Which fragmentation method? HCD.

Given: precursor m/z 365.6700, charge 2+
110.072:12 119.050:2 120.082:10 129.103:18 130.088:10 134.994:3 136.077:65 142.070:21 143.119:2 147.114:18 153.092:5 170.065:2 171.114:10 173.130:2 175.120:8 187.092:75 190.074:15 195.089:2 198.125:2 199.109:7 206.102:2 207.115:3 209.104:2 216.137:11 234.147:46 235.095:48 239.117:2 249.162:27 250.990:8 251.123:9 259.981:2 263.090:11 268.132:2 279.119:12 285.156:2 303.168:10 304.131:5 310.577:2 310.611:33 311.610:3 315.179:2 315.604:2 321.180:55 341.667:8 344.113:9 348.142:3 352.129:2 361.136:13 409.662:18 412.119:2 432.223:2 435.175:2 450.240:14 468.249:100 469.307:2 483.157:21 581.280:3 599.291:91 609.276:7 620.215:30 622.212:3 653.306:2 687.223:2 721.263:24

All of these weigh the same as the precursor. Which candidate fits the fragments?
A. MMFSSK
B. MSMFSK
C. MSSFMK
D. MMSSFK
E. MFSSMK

Selected: A, MMFSSK. The b and y ions that match come to 6 for A, 3 for B, 2 for C, 4 for D and 3 for E.

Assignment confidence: 99%
Assignments: 120.082 (Imm-F); 129.103 (y1-H2O); 130.088 (y1-NH3); 147.114 (y1); 216.137 (y2-H2O); 234.147 (y2); 235.095 (a2); 251.123 (internal MF-CO); 263.090 (b2); 279.119 (internal MF); 303.168 (y3-H2O); 321.180 (y3); 450.240 (y4-H2O); 468.249 (y4); 581.280 (y5-H2O); 599.291 (y5)